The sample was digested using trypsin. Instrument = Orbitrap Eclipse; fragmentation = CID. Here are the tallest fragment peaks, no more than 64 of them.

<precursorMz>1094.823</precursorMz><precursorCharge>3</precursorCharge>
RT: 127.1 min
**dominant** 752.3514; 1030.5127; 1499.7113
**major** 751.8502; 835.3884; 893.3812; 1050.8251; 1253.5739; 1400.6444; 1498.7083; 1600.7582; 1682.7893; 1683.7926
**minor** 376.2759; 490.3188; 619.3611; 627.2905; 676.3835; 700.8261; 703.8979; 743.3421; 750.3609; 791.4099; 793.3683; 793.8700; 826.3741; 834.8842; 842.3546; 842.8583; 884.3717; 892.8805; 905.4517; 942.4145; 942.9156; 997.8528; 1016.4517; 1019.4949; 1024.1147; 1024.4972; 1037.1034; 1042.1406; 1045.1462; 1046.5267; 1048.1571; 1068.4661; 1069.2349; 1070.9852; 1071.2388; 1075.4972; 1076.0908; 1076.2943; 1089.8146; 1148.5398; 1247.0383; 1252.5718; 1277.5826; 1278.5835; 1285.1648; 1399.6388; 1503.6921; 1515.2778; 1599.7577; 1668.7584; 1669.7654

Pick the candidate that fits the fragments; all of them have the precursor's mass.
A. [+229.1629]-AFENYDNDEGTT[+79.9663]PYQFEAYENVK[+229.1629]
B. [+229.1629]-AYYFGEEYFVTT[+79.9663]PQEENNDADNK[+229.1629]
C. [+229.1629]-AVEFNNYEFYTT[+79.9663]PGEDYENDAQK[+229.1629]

Candidate B: [+229.1629]-AYYFGEEYFVTT[+79.9663]PQEENNDADNK[+229.1629]. The matched b and y ions number 1 for A, 16 for B and 3 for C.

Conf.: 99%
What each peak is: 376.2759 (y1); 490.3188 (y2); 676.3835 (y4); 743.3421 (y11-NH3++); 751.8502 (y11++); 752.3514 (y11++ iso1); 791.4099 (y5); 793.3683 (y12-H3PO4++); 793.8700 (y12-H3PO4++ iso1); 842.3546 (y12++); 842.8583 (y12++ iso1); 884.3717 (y13-NH3++); 892.8805 (y13++); 893.3812 (y13++ iso1); 905.4517 (y6); 942.4145 (y14++); 942.9156 (y14++ iso1); 1019.4949 (y7); 1148.5398 (y8); 1252.5718 (b8); 1253.5739 (b8 iso1); 1277.5826 (y9); 1278.5835 (y9 iso1); 1399.6388 (b9); 1400.6444 (b9 iso1); 1498.7083 (b10); 1499.7113 (b10 iso1); 1599.7577 (b11); 1682.7893 (b12-H3PO4); 1683.7926 (b12-H3PO4 iso1)